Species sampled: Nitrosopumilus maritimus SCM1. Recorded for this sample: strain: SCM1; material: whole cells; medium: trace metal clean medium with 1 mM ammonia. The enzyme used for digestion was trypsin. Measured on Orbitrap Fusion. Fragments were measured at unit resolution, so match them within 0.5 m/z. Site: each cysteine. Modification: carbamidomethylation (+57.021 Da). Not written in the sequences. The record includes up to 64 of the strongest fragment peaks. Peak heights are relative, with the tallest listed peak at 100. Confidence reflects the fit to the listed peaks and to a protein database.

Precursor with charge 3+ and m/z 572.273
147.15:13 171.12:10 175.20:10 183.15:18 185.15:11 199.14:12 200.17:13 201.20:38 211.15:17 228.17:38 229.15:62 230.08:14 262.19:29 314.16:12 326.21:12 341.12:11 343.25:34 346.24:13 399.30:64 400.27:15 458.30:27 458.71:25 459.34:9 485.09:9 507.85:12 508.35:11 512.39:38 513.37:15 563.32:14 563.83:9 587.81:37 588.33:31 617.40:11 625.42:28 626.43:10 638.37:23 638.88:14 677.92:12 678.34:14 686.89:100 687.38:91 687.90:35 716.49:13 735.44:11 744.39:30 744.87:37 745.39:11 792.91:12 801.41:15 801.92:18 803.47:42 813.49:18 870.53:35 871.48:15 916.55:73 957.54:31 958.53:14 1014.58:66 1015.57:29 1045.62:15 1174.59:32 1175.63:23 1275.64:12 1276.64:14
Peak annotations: 175.20: y1 +R; 262.19: y2 +S; 399.30: y3 +H; 512.39: y4 +I; 625.42: y5 +L; 813.49: y7 +GM; 870.53: y8 +G; 957.54: y9 +S; 1014.58: y10 +G; 507.85: y10 2+; 1174.59: y11 +C; 587.81: y11 2+; 1275.64: y12 +T; 638.37: y12 2+; 686.89: y13 2+ +P; 458.30: y13 3+; 744.39: y14 2+ +D; 801.41: y15 2+ +N; 228.17: b2 +IN; 343.25: b3 +D; 677.92: y13-H2O 2+; 735.44: y14-H2O 2+; 211.15: b2-NH3; 326.21: b3-NH3; 200.17: a2 or y3 2+; 400.27: y3 isotope; 513.37: y4 isotope; 626.43: y5 isotope; 871.48: y8 isotope; 958.53: y9 isotope; 1015.57: y10 isotope; 1175.63: y11 isotope
What it could be:
1) INDPTCGSGGMLIHSR (very high)
Modifications: only the fixed ones
Molecular formula: C69H115N23O24S2
Monoisotopic mass: 1713.7927 Da
Matched intensity: 54%
Cleavages seen: 14 of 15
Taxon: Nitrosopumilus maritimus